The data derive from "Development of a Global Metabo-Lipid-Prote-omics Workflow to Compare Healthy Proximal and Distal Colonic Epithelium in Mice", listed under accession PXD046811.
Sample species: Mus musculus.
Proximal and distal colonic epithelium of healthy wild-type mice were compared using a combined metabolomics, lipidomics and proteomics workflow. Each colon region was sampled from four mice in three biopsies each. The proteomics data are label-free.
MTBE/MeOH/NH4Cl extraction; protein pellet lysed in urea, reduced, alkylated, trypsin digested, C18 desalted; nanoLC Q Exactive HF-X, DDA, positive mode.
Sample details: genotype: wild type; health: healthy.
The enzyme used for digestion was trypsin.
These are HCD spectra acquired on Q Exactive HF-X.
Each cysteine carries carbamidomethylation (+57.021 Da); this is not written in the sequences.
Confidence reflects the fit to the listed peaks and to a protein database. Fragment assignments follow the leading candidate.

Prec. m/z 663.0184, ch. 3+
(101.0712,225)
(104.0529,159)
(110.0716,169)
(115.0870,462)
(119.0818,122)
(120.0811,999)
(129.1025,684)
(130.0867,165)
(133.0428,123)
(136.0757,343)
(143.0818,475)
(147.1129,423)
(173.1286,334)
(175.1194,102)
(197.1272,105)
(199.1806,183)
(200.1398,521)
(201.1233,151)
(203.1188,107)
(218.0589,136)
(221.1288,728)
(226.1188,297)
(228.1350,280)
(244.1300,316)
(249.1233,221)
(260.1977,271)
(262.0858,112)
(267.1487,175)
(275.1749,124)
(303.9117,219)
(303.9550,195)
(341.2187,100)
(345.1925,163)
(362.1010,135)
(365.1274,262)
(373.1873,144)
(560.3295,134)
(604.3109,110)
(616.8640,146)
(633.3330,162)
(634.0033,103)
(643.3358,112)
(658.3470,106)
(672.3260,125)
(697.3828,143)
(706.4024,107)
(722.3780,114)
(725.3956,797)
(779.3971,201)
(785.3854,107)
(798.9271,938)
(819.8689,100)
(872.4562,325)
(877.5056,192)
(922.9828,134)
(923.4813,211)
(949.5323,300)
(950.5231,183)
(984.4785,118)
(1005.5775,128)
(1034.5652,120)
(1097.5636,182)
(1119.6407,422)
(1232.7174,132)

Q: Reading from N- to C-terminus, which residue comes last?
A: K, that is, lysine.

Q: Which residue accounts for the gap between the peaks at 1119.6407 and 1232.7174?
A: That is a gap of 113.0767, so it matches leucine or isoleucine (L/I) (residue mass 113.0841).

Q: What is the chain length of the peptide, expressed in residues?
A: A total of 18 residues.

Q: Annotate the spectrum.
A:
- 147.1129: y(1)
- 260.1977: y(2)
- 706.4024: y(6)
- 949.5323: y(8)
- 1119.6407: y(10)
- 560.3295: y(10)^2
- 1232.7174: y(11)
- 616.8640: y(11)^2
- 725.3956: y(13)^2
- 798.9271: y(14)^2
- 872.4562: y(15)^2
- 922.9828: y(16)^2
- 143.0818: b(2)
- 244.1300: b(3)
- 129.1025: y(1)-H2O
- 130.0867: y(1)-NH3
- 345.1925: y(6)-NH3^2
- 226.1188: b(3)-H2O
- 373.1873: b(4)-H2O
- 115.0870: a(2)
- 218.0589: internal GC
- 221.1288: internal TF-CO
- 249.1233: internal TF
- 365.1274: internal FGC
- 120.0811: immonium F
- 133.0428: immonium C(cam)
- 923.4813: y(16)^2 13C

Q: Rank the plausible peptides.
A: AATFFGCIGIDKFGEILK
Match confidence: high

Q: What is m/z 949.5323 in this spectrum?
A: The ion y(8) gives the peak at m/z 949.5323; it corresponds to the last 8 residues (DKFGEILK), charge 1+.

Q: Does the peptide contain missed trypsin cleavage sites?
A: Yes: after K12 (1 in all).

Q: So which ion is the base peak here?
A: The signal at m/z 120.0811 is annotated immonium F: the immonium ion of phenylalanine.

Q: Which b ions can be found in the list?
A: b2 and b3.